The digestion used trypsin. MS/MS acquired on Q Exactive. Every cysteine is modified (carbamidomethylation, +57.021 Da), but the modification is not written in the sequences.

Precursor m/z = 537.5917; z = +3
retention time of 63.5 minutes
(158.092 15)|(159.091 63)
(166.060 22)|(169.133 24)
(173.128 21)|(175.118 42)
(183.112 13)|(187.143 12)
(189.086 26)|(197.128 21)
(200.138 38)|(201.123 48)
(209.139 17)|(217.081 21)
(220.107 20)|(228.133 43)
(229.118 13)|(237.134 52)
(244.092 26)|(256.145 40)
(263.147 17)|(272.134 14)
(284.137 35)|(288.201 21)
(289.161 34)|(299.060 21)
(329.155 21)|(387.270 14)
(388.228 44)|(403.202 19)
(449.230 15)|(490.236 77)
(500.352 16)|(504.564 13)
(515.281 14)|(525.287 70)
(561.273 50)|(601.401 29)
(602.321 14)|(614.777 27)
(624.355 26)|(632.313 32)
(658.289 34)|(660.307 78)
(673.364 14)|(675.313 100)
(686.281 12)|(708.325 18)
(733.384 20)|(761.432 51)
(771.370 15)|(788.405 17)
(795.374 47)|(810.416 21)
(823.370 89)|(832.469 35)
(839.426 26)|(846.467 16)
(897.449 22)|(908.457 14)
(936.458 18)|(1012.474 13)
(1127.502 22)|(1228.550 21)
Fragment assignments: 175.118 (y1 +R), 289.161 (y2 +N), 388.228 (y3 +V), 525.287 (y4 +H), 263.147 (y4^2+), 624.355 (y5 +V), 810.416 (y7 +GE), 897.449 (y8 +S), 449.230 (y8^2+), 1012.474 (y9 +D), 1127.502 (y10 +D), 1228.550 (y11 +T), 614.777 (y11^2+), 504.564 (y13^3+ +PW), 197.128 (b2 +VP), 158.092 (y1-17), 272.134 (y2-17), 169.133 (a2), 159.091 (immonium W)
Putative peptide: VPWTDDSGEVHVNR
Chance of being right: 0.99
Modified residues: none
Formula: C69H103N21O24
Calculated mass: 1609.7485 Da
Mass error: +3.0 ppm
Intensity explained: 27%
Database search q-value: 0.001